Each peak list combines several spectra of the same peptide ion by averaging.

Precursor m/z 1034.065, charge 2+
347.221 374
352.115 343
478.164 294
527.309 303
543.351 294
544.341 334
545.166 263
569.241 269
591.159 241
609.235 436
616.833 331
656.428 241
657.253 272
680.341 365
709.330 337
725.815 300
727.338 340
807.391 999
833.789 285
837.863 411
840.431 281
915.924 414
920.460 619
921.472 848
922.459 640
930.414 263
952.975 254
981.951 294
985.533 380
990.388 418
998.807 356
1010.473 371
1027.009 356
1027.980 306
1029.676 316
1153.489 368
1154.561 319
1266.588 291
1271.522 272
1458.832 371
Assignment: HADGDLVVLPHDAALPVSLK
Match probability: 0.90
Order not shown by the fragments: H1-L6, P10-H11, D12-A14, P16-V17, S18-K20
Peak annotations: y3 347.221 | b5-H2O 478.164 | y5 543.351 | b6 609.235 | y6 656.428 | b8 807.391 | b9 920.460 | y18-NH3++ 921.472 | b11 1154.561 | y14 1458.832

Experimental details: The sample comes from Zea mays. Precursors were fragmented using CID.